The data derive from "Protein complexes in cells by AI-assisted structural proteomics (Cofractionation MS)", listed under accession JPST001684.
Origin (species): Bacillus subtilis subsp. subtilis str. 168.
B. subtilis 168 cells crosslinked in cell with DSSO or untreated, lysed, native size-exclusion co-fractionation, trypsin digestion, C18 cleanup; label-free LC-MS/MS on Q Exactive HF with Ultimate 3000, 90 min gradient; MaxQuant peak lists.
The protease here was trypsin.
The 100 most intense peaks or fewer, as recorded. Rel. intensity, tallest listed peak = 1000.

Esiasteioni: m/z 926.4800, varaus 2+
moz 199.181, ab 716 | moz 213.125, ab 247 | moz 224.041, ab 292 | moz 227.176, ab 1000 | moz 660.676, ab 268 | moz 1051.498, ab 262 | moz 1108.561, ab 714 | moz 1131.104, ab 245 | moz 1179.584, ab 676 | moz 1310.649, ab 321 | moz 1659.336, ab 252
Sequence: LLESVMAGTEQAQSFLK [90%]
Monoisotopic mass: 1850.9448 Da
Backbone bonds with an ion: 4 of 16
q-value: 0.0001
Source protein: Uncharacterized protein YrhD (yrhD, O05396)
Taxon: Bacillus subtilis
Residues the ladder does not order: E3-V5, G8-K17
What each peak is:
1108.56  y10
1179.58  y11 +A
1310.65  y12 +M
227.18  b2 +LL
199.18  a2